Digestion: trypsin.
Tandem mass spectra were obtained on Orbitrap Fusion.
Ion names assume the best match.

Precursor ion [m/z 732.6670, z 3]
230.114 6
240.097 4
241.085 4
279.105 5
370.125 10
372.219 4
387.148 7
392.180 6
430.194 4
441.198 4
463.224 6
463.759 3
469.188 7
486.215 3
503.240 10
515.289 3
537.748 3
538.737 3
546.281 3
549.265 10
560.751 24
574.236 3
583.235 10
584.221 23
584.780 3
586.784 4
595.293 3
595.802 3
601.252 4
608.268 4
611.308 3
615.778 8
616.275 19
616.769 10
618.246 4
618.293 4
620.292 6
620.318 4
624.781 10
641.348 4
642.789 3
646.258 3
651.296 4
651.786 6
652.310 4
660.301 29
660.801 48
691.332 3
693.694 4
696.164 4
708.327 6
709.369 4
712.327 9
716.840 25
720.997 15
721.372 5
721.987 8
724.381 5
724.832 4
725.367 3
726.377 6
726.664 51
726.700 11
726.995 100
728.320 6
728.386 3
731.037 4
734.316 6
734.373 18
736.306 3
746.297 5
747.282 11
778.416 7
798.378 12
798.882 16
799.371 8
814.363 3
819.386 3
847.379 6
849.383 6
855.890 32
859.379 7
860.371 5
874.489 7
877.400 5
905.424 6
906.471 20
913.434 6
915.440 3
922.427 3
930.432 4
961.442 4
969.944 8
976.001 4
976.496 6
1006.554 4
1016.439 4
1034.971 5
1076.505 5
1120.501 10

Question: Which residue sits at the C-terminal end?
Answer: Lysine, K.

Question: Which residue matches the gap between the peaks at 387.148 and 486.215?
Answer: Gap of 99.067 observed, consistent with residue mass 99.068 for valine (V).

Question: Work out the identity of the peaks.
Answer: 549.265 -> y4, 712.327 -> y5 +Y, 849.383 -> y6 +H, 503.240 -> y8^2 +GV, 1120.501 -> y9 +N(deam), 560.751 -> y9^2, 624.781 -> y10^2 +Q, 660.301 -> y11^2 +A, 716.840 -> y12^2 +L, 798.378 -> y13^2 +Y, 855.890 -> y14^2 +D, 905.424 -> y15^2 +V, 969.944 -> y16^2 +E, 387.148 -> b3 +QEE, 486.215 -> b4 +V, 601.252 -> b5 +D, 877.400 -> b7 +YL, 615.778 -> y10-H2O^2, 616.275 -> y10-NH3^2, 651.296 -> y11-H2O^2, 651.786 -> y11-NH3^2, 708.327 -> y12-NH3^2, 847.379 -> y14-NH3^2, 961.442 -> y16-NH3^2, 240.097 -> b2-H2O, 241.085 -> b2-NH3, 370.125 -> b3-NH3, 469.188 -> b4-NH3, 583.235 -> b5-H2O, 584.221 -> b5-NH3, 746.297 -> b6-H2O, 747.282 -> b6-NH3, 859.379 -> b7-H2O, 860.371 -> b7-NH3, 930.432 -> b8-H2O, 734.316 -> b13-NH3^2, 1016.439 -> b17-H2O^2, 230.114 -> a2, 726.664 -> parent-H2O^3, 726.995 -> parent-NH3^3, 392.180 -> int. DYL, 574.236 -> int. HYSW, 798.882 -> y13^2 iso1

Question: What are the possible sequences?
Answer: QEEVDYLAQN(deam)GVHYSWEK
Match confidence: 99%